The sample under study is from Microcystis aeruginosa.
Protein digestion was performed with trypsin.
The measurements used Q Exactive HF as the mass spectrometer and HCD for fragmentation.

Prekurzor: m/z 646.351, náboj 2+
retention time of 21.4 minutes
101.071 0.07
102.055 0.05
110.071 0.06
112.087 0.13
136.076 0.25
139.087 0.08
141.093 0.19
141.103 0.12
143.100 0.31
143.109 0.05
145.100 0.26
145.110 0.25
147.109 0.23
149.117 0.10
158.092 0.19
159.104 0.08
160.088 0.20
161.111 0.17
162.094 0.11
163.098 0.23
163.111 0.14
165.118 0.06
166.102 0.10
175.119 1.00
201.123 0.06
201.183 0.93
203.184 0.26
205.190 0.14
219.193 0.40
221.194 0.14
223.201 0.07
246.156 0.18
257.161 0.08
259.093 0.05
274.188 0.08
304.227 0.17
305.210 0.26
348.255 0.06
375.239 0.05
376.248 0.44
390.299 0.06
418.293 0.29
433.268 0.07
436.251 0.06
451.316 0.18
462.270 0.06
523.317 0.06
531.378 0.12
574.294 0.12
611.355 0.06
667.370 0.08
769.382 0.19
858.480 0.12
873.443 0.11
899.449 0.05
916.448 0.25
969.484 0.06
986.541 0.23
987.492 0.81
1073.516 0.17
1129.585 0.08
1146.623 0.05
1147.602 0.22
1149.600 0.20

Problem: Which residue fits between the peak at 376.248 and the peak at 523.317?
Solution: The gap amounts to 147.069; the matching residue is phenylalanine (F) at residue mass 147.068.

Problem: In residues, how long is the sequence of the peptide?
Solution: Length: 9 residues.

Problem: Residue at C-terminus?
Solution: Arginine, symbol R.

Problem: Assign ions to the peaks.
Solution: 175.12 y(1); 274.19 y(2); 375.24 y(3); 462.27 y(4); 769.38 y(7); 916.45 y(8); 376.25 b(1); 523.32 b(2); 667.37 b(4); 158.09 y(1)-NH3; 257.16 y(2)-NH3; 899.45 b(6)-H2O; 348.26 a(1); 112.09 imm(R-NH3); 136.08 imm(Y); 305.21 intact tag

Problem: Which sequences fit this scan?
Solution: (+304.21)-AFGSYSTVR
Match probability: 99%

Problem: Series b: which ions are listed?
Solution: b1, b2 and b4.